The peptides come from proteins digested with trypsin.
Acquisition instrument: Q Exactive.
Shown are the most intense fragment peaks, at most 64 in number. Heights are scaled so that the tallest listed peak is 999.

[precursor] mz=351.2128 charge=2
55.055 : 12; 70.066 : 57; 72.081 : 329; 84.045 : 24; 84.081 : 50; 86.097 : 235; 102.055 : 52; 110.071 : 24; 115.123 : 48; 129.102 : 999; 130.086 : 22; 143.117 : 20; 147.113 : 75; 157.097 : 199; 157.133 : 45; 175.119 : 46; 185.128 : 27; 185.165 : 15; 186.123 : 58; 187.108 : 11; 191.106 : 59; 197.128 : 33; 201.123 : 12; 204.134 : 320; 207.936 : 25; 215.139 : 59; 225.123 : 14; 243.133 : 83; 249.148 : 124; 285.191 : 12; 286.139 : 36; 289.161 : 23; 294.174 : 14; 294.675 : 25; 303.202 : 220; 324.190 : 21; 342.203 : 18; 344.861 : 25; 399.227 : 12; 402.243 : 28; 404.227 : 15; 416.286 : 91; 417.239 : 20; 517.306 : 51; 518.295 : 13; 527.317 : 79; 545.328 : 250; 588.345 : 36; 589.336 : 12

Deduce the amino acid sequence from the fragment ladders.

The neutral mass is 700.411 Da for the 2+ precursor at m/z 351.2128.

y ladder from the C-terminus, baseline water + proton = 19.018:
y1 147.113: +128.095 = K
y2 204.134: +57.021 = G
y3 303.202: +99.068 = V
y4 416.286: +113.084 = L/I
y5 545.328: +129.042 = E
Delta mass, final y ion to intact peptide (MH+): 156.09 = possibly R, or G + V

b ladder, read from the N-terminal end, beginning with a proton (1.007):
b ion 157.097: +156.090 = possibly R, or G + V
b ion 286.139: +129.042 = E
b ion 399.227: +113.088 = L/I
Last b ion to whole peptide (MH+, less water): 284.18 = possibly K + R

Putting the steps together: <gap 156.090>ELVGK. This is not a full sequence. Any L could be I.

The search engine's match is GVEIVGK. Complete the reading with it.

The gap of 156.090 is GV, calculated 156.090.
Peptide mass: 700.412 Da (calculated).

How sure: 99%
Peak labels: 72.081 -> immonium V; 84.045 -> immonium E-H2O; 84.081 -> immonium K-NH3; 86.097 -> immonium L/I; 102.055 -> immonium E; 129.102 -> a2; 130.086 -> y1-NH3; 147.113 -> y1; 157.097 -> b2; 186.123 -> y2-H2O; 187.108 -> y2-NH3; 204.134 -> y2; 215.139 -> internal-EI-CO; 225.123 -> internal-EI-H2O; 243.133 -> internal-EI; 285.191 -> y3-H2O; 286.139 -> b3; 303.202 -> y3; 342.203 -> precursor-H2O++; 399.227 -> b4; 416.286 -> y4; 527.317 -> y5-H2O; 545.328 -> y5